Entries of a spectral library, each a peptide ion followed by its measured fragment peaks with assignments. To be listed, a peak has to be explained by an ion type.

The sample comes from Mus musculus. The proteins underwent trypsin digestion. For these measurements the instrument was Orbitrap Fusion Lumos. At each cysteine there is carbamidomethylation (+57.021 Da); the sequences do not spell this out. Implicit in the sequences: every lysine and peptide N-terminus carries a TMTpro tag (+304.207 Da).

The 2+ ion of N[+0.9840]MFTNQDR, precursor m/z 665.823
112.087:3 [imm(R-NH3)]
120.080:6 [imm(F)]
158.092:8 [y1-NH3]
175.119:46 [y1]
216.097:3 [internal TN]
243.108:4 [internal NQ]
273.118:4 [y2-NH3]
290.145:3 [y2]
305.214:11 [tag ion]
344.155:3 [internal TNQ]
401.177:5 [y3-NH3]
418.204:3 [y3]
420.241:26 [b1]
515.220:7 [y4-NH3]
532.246:4 [y4]
551.281:12 [b2]
616.267:3 [y5-NH3]
633.294:5 [y5]
670.355:3 [a3]
698.350:7 [b3]
780.361:5 [y6]
893.390:5 [y7-H2O]
894.376:5 [y7-NH3]
911.401:100 [y7]
Certainty: 99%

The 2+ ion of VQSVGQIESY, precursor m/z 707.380
136.075:46 [imm(Y)]
182.081:40 [y1]
186.087:24 [internal GQ]
199.071:7 [internal ES-H2O]
215.139:9 [internal IE-CO]
217.081:7 [internal ES]
243.133:12 [internal IE]
251.102:7 [y2-H2O]
269.112:21 [y2]
305.214:41 [tag ion]
376.287:17 [a1]
404.282:64 [b1]
532.340:57 [b2]
591.377:8 [a3]
601.362:57 [b3-H2O]
619.372:100 [b3]
690.446:13 [a4]
700.430:17 [b4-H2O]
718.440:38 [b4]
775.462:39 [b5]
875.525:17 [a6]
903.520:61 [b6]
Certainty: 99%